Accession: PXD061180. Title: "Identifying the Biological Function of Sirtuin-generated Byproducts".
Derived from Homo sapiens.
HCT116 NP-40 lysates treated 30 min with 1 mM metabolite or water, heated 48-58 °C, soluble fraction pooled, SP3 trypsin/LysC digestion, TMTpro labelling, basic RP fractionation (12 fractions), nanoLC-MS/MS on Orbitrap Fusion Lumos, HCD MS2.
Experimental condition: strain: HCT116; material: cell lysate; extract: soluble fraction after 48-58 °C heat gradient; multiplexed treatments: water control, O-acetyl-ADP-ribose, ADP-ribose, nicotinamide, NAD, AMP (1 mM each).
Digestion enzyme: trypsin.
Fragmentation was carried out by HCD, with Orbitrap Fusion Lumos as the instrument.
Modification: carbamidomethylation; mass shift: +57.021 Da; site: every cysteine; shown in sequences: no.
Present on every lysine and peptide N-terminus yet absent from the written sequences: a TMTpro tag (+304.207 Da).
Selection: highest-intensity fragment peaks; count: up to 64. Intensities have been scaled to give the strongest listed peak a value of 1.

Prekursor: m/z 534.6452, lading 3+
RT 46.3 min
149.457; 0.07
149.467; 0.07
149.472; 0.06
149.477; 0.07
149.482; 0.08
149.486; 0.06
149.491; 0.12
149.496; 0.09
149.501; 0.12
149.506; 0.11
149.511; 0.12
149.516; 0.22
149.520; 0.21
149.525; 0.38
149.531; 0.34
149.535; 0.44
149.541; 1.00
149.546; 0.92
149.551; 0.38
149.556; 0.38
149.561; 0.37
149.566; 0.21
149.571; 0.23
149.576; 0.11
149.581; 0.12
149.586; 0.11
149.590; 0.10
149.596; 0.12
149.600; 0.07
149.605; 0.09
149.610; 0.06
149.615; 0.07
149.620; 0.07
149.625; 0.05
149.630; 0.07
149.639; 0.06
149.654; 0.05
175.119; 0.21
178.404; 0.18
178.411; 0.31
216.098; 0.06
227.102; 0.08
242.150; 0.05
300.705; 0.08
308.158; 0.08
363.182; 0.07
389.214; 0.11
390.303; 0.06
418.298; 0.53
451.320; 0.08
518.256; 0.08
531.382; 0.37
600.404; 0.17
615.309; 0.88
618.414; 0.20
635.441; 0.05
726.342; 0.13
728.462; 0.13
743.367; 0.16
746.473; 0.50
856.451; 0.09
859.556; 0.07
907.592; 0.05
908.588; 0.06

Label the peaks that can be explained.
175.119 is y1 +R | 389.214 is y3 +VD | 518.256 is y4 +E | 615.309 is y5 +P | 308.158 is y5 2+ | 743.367 is y6 +Q | 856.451 is y7 +I | 418.298 is b1 +L | 531.382 is b2 +I | 618.414 is b3 +S | 746.473 is b4 +Q | 859.556 is b5 +I | 726.342 is y6-NH3 | 363.182 is y6-H2O 2+ | 600.404 is b3-H2O | 728.462 is b4-H2O | 390.303 is a1

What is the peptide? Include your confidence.
LISQIQPEVDR (prob. 99%)

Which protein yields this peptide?
Lymphoid-specific helicase (HELLS, Q9NRZ9), residues 531 to 541.

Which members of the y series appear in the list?
y1, y3, y4, y5, y6 and y7.

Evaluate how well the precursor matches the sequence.
theoretical_mz=534.6442; error=+1.8 ppm.